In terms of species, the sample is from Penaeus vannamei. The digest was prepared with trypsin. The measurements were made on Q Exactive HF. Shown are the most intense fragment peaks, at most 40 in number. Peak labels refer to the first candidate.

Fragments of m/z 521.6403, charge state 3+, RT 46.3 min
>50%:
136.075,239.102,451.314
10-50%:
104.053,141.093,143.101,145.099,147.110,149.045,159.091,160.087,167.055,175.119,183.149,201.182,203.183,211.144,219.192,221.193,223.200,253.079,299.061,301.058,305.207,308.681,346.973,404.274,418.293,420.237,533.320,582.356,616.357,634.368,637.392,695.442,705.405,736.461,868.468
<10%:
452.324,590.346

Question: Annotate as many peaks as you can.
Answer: 451.314 (y1 +K(itraq8)); 582.356 (y2 +M); 695.442 (y3 +L); 420.237 (b1 +(itraq8)-D); 533.320 (b2 +L); 634.368 (b3 +T); 705.405 (b4 +A); 868.468 (b5 +Y); 616.357 (b3-H2O); 104.053 (imm. M); 136.075 (imm. Y)

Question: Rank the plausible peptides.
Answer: (itraq8)-DLTAYLMK(itraq8) (prob. 99%)

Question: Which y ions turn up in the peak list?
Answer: y1, y2 and y3.

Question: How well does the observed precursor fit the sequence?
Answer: A theoretical m/z of 521.6406 puts the error at -0.5 ppm.

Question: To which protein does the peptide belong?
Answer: Actin 1 (C7M84_003043, A0A423TP69), residues 169 to 176 (not unique: other genes encoding it, 19).